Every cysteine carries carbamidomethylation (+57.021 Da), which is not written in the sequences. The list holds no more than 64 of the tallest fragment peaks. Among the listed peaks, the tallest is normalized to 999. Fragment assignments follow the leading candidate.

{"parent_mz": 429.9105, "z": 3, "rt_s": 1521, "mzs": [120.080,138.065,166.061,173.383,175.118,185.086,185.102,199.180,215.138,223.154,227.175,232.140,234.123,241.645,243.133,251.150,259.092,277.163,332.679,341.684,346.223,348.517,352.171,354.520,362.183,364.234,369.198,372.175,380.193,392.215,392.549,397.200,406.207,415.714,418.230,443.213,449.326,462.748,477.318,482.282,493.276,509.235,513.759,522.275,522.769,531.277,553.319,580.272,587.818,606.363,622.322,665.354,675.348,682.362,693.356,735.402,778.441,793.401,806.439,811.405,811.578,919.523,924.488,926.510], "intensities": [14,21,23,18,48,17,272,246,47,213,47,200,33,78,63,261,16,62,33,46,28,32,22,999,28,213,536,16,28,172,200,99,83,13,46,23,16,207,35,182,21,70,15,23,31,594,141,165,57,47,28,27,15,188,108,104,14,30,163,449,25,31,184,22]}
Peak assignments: y1+ +R = 175.118 | y2+ +G = 232.140 | y3+ +H = 369.198 | y3++ = 185.102 | y4+ +L = 482.282 | y4++ = 241.645 | y5+ +A = 553.319 | y5++ = 277.163 | y6+ +E = 682.362 | y6++ = 341.684 | y7+ +E = 811.405 | y7++ = 406.207 | y8+ +I = 924.488 | y8++ = 462.748 | y9++ +H = 531.277 | y9+++ = 354.520 | y10++ +L = 587.818 | y10+++ = 392.215 | b2+ +LL = 227.175 | b3+ +H = 364.234 | b4+ +I = 477.318 | b5+ +E = 606.363 | b6+ +E = 735.402 | b7+ +A = 806.439 | b8+ +L = 919.523 | y3-NH3+ = 352.171 | y6-H2O++ = 332.679 | y7-H2O+ = 793.401 | y7-H2O++ = 397.200 | y9-H2O++ = 522.275 | b3-H2O+ = 346.223 | a2+ = 199.180 | a4+ = 449.326 | a7+ = 778.441 | internal IE-CO = 215.138 | internal LH-CO = 223.154 | internal IE = 243.133 | internal LH = 251.150 | internal EE = 259.092 | internal HIE-H2O = 362.183 | internal IEE = 372.175 | internal HIE = 380.193 | internal IEEA = 443.213 | internal LHIE = 493.276 | internal HIEE = 509.235 | y10+++ iso1 = 392.549
Peptide: LLHIEEALHGR, probability 99%
Error: +0.1 ppm
Share of listed intensity explained: 91%
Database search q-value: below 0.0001
Taxon: Ferrimicrobium acidiphilum
Precursor neutral mass: 1286.710 Da
Residues whose order the peaks leave open: none

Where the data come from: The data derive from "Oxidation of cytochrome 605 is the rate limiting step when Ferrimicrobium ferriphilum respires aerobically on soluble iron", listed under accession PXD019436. Origin (species): Ferrimicrobium acidiphilum DSM 19497. Sample details: strain: DSM 19497; material: cells. Proteolysis was carried out with trypsin. MS/MS on Orbitrap Fusion, fragmentation by HCD.